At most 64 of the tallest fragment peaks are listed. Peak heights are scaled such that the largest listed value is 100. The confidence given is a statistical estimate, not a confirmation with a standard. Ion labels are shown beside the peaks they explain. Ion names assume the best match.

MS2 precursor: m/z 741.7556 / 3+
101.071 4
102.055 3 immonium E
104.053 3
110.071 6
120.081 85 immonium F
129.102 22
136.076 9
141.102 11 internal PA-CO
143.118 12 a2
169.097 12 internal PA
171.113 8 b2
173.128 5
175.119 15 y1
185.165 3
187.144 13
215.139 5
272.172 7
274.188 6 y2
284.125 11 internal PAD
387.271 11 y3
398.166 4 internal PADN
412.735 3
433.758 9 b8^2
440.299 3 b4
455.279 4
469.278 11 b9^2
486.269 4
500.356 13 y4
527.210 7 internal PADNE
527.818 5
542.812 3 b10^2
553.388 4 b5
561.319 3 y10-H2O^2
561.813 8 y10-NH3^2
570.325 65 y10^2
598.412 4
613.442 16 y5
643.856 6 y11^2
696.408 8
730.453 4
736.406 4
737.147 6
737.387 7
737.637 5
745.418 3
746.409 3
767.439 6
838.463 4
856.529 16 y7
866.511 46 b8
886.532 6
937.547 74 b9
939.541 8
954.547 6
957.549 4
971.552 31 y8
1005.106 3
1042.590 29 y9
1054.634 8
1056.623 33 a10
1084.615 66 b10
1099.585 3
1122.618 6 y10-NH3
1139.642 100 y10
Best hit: AVLRLPTDAFPADNELLLVR
How sure: 99%
Elemental formula: C101H167N27O29 | Calculated mass: 2222.2423 Da | Bond coverage: 14 of 19 | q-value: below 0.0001 | Protein match: Aerotolerance regulator N-terminal domain-containing protein (Amuc_1165, B2URA5) | Neutral mass: 2222.245 Da

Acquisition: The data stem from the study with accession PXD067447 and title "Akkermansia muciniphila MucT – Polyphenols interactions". Taxonomy: Akkermansia muciniphila ATCC BAA-835. Sample details: strain: MucT (ATCC BAA-835); material: cells; medium: basal medium; treatment: vehicle control; time: 12 h. The peptides result from digestion with trypsin. How were the spectra acquired? On Orbitrap Exploris 480, using HCD.